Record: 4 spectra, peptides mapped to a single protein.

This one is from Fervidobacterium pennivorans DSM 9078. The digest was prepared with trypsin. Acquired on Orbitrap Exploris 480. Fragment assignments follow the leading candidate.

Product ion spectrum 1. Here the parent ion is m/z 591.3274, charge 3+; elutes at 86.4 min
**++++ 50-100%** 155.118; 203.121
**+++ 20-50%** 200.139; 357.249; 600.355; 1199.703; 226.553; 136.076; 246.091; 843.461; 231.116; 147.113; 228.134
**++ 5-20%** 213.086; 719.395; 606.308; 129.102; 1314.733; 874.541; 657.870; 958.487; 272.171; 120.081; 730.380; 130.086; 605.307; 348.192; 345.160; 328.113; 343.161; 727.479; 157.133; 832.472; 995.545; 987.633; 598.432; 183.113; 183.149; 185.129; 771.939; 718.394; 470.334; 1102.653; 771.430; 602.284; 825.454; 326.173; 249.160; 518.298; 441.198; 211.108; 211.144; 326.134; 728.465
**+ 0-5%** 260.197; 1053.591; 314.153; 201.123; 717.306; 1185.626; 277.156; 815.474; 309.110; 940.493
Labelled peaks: {"y1": 147.113, "y2": 260.197, "y3": 357.249, "y4": 470.334, "y5": 598.432, "y6": 727.479, "y7": 874.541, "y8": 987.633, "y9": 1102.653, "y10": 1199.703, "y10++": 600.355, "y11": 1314.733, "y11++": 657.870, "y13++": 771.430, "b2": 231.116, "b3": 345.160, "y1-H2O": 129.102, "y1-NH3": 130.086, "a2": 203.121, "internal IDP": 326.173, "internal DPD": 328.113, "internal NID": 343.161, "internal IDPD": 441.198, "internal LFEK": 518.298, "internal PDLFE": 602.284, "internal PDLFEK": 730.380, "F immonium": 120.081, "y13++ isotope": 771.939}
Peptide candidates: {"VMNIDPDLFEKIPIK": "99%"}

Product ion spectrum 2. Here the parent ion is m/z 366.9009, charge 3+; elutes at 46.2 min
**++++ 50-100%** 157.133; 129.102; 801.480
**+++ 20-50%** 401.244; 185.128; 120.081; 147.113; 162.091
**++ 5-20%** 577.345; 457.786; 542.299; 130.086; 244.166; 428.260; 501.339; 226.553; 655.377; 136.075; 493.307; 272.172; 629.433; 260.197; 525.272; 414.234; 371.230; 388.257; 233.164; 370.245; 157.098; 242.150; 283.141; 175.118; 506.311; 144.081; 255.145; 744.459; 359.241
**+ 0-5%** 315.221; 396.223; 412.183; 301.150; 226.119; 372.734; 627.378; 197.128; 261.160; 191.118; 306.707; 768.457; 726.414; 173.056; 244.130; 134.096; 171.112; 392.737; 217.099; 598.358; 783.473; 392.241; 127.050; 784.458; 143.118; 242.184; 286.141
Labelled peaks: {"y1": 147.113, "y2": 260.197, "y3": 388.257, "y4": 501.339, "y5": 629.433, "y5++": 315.221, "y6": 744.459, "y6++": 372.734, "y7": 801.480, "y7++": 401.244, "y8++": 457.786, "y9++": 493.307, "b2": 185.128, "b6": 598.358, "y1-H2O": 129.102, "y1-NH3": 130.086, "y2-H2O": 242.184, "y3-H2O": 370.245, "y3-NH3": 371.230, "y5-NH3++": 306.707, "y7-H2O": 783.473, "y7-NH3": 784.458, "y7-H2O++": 392.241, "a2": 157.133, "internal IG-CO": 143.118, "internal IG": 171.112, "internal GD": 173.056, "internal IQ": 242.150, "internal DK": 244.130, "internal IGD": 286.141, "internal GDK": 301.150, "internal IGDK": 414.234}
Peptide candidates: {"LAIGDKIQIK": "99%"}

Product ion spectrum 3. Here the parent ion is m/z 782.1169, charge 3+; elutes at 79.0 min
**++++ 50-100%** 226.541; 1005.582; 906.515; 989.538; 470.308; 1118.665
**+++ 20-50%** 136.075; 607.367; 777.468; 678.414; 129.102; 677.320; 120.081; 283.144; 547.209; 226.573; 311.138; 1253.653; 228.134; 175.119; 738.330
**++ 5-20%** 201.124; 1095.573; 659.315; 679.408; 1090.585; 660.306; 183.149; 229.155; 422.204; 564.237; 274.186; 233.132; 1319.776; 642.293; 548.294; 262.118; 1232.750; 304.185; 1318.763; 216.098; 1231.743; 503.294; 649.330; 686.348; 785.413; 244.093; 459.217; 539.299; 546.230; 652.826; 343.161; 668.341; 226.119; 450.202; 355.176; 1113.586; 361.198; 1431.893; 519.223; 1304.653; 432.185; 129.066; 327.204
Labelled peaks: {"y1": 175.119, "y2": 274.186, "y4": 470.308, "y5": 607.367, "y5++": 304.185, "y7": 777.468, "y8": 906.515, "y9": 1005.582, "y9++": 503.294, "y10": 1118.665, "y11": 1231.743, "y12": 1318.763, "b2": 216.098, "b4": 459.217, "b6": 686.348, "b7": 785.413, "b10": 1113.586, "b6-H2O": 668.341, "b10-H2O": 1095.573, "b10-H2O++": 548.294, "internal QVV": 327.204, "internal DQV": 343.161, "y11 isotope": 1232.750, "y12 isotope": 1319.776}
Peptide candidates: {"TNKDQVVQLSILVEVAHPVVR": "99%"}

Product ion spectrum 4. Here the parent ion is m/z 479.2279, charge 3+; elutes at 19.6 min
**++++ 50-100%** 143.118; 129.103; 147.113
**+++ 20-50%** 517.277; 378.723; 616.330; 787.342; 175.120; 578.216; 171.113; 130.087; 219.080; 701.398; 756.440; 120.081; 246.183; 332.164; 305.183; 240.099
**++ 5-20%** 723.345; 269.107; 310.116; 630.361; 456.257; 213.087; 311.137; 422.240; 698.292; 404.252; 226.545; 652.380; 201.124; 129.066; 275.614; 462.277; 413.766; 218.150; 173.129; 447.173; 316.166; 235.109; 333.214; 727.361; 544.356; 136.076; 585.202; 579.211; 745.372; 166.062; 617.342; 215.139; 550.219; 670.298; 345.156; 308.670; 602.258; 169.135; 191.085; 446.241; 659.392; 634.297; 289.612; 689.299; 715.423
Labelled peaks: {"y1": 147.113, "y2": 218.150, "y3": 305.183, "y4": 404.252, "y6": 616.330, "y6++": 308.670, "y7": 745.372, "b2": 269.107, "b5": 578.216, "b5++": 289.612, "y1-H2O": 129.103, "y1-NH3": 130.087, "y2-NH3": 201.124, "y7-H2O": 727.361, "a5": 550.219, "internal HGD": 310.116, "internal HGDH": 447.173}
Peptide candidates: {"MHGDHIEPDVSAK": "99%"}
Probably mixed in: EQAIAEAAR/2 at m/z 479.75, with y1 175.120, y4 446.241, y5 517.277, y6 630.361, y7 701.398

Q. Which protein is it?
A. DUF4438 domain-containing protein (Ferpe_0637, H9UB73).

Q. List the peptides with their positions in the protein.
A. TNKDQVVQLSILVEVAHPVVR (15-35), MHGDHIEPDVSAK (67-79), LAIGDKIQIK (133-142), VMNIDPDLFEKIPIK (158-172).

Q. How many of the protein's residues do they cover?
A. 59 of its 294 residues (20%).